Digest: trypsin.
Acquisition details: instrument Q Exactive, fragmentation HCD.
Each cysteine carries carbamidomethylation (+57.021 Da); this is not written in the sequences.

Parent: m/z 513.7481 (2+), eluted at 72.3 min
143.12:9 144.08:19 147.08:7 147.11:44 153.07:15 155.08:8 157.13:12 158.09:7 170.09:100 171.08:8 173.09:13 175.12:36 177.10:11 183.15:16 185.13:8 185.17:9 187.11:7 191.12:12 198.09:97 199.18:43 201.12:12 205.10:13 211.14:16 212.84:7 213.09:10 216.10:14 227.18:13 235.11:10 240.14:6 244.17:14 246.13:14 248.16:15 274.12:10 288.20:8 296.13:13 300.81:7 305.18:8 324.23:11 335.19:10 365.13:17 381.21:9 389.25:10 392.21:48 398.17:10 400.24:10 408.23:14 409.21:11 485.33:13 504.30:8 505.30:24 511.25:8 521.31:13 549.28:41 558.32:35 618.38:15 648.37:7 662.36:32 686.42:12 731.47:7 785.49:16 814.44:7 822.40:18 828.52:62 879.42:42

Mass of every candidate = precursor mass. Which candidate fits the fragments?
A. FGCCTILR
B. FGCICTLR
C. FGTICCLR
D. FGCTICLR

Choice B, FGCICTLR. The matched b and y ions number 7 for A, 9 for B, 5 for C and 7 for D.

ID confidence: very strong
Annotation: y1-NH3 (158.09), y1 (175.12), a2 (177.10), b2 (205.10), y2 (288.20), b3 (365.13), y3 (389.25), y4 (549.28), y5 (662.36), y6 (822.40), y7 (879.42)